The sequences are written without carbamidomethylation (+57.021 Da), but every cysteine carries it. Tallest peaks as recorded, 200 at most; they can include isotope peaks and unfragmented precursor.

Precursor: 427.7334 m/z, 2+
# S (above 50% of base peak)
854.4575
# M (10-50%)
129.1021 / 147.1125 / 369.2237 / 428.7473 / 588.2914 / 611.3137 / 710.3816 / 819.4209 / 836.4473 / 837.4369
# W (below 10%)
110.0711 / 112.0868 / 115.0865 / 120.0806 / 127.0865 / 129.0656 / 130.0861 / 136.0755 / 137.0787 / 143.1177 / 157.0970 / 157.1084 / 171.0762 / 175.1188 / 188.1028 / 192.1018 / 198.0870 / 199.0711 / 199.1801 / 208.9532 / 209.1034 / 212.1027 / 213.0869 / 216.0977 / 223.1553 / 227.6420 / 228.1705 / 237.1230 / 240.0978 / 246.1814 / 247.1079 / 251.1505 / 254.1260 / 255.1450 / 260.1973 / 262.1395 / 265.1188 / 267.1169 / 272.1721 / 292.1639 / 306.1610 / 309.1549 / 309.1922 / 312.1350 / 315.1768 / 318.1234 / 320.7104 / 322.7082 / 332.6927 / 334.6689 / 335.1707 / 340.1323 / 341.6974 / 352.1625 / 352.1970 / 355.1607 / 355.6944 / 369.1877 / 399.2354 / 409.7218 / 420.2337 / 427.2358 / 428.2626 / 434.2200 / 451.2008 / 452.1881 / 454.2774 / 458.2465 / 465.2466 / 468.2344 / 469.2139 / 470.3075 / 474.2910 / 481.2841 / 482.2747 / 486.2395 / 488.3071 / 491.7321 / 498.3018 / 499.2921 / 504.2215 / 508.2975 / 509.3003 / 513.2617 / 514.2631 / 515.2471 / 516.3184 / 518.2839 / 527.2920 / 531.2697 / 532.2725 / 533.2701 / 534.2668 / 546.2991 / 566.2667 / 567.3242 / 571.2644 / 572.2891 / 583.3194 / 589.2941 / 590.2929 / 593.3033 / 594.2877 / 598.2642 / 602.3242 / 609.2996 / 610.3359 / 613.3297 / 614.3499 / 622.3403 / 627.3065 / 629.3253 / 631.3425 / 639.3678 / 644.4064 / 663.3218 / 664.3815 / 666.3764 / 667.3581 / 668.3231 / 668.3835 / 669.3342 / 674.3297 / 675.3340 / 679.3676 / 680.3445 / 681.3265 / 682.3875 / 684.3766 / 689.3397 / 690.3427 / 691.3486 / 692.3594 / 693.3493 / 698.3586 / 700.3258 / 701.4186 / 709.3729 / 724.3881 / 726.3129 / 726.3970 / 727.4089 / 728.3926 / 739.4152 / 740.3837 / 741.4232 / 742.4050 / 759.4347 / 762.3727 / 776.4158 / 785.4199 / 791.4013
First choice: QSNRPPR
Reliability: 55%
Matched peaks:
y1	175.12
y2	272.17
y3	369.22
y5	639.37
y6	726.40
b2	216.10
b4	486.24
b6	680.34
y1-H2O	157.11
y2-NH3	255.15
y3-NH3	352.20
y4-NH3	508.30
y5-NH3	622.34
y6-NH3	709.37
b2-H2O	198.09
b2-NH3	199.07
b4-H2O	468.23
b4-NH3	469.21
b5-NH3	566.27
b6-NH3	663.32
a2	188.10
a4	458.25
parent	854.46
R-NH3 immonium	112.09
y4-NH3 13C	509.30

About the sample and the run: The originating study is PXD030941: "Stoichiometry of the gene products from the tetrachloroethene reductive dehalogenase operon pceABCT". The peptides come from proteins digested with trypsin. Instrument: Orbitrap Exploris 480.